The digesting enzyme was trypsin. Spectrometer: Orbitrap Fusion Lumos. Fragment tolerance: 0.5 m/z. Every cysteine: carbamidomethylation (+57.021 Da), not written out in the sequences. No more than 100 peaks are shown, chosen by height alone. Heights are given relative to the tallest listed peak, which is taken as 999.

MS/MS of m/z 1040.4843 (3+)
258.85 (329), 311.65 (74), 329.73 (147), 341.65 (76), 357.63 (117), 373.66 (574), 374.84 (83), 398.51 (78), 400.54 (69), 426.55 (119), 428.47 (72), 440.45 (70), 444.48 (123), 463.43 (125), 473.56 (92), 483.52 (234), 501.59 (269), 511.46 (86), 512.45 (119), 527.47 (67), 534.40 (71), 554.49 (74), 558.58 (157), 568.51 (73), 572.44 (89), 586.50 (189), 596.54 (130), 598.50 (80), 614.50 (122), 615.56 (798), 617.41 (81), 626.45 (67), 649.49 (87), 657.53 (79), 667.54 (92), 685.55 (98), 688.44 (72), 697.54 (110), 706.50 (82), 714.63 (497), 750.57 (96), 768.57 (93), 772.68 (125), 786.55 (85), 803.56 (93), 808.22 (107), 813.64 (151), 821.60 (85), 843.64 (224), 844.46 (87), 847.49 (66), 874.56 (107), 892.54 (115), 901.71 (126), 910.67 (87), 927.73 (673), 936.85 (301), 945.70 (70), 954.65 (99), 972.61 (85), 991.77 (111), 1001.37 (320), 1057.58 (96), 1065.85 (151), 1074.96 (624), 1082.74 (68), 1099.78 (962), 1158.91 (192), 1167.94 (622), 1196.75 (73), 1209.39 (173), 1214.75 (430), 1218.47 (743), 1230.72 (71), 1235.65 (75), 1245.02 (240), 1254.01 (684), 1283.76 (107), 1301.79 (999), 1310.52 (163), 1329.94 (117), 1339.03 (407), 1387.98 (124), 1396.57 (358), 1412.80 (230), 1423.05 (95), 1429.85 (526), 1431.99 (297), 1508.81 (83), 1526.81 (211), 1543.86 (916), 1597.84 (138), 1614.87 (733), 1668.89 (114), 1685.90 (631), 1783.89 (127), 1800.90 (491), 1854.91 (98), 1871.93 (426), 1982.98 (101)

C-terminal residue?
Residue: arginine (R).

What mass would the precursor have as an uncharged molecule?
The neutral mass is 3118.431 Da, from (m/z − 1.00728) × 3.

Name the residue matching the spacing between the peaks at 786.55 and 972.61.
Observed difference: 186.06. Matching residue: tryptophan (W). Residue mass: 186.08.

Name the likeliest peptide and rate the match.
1) SGIADGLATWFEADAANQSDGDNVVGGKPTR, probable

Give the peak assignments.
373.66 is y3, 374.84 is y3 iso1, 444.48 is b5, 483.52 is y4-H2O or b6-H2O, 501.59 is y4, 558.58 is y5, 586.50 is a7, 596.54 is b7-H2O, 598.50 is y6-NH3, 614.50 is b7, 615.56 is y6, 657.53 is a8, 667.54 is b8-H2O, 685.55 is b8, 697.54 is y7-NH3, 714.63 is y7, 768.57 is b9-H2O, 772.68 is y15++, 786.55 is b9, 808.22 is y16++, 813.64 is y8, 843.64 is y17++, 927.73 is y9, 936.85 is y19++, 954.65 is b10-H2O, 972.61 is b10, 1001.37 is y20++, 1065.85 is y21-H2O++, 1074.96 is y21++, 1082.74 is y11-NH3, 1099.78 is y11, 1158.91 is y22-H2O++, 1167.94 is y22++, 1196.75 is y12-H2O, 1209.39 is y23-H2O++, 1214.75 is y12, 1218.47 is y23++, 1230.72 is b12-H2O, 1254.01 is y24++, 1283.76 is y13-H2O, 1301.79 is y13, 1310.52 is y25++ or b27++, 1329.94 is y26-H2O++, 1339.03 is y26++, 1396.57 is y27++, 1412.80 is y14-NH3, 1423.05 is b29++ or y28-H2O++, 1429.85 is y14, 1431.99 is y28++, 1526.81 is y15-NH3, 1543.86 is y15, 1614.87 is y16, 1668.89 is y17-NH3, 1685.90 is y17, 1800.90 is y18, 1871.93 is y19

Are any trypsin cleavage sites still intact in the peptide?
None were missed.

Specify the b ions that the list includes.
b5, b7, b8, b9 and b10.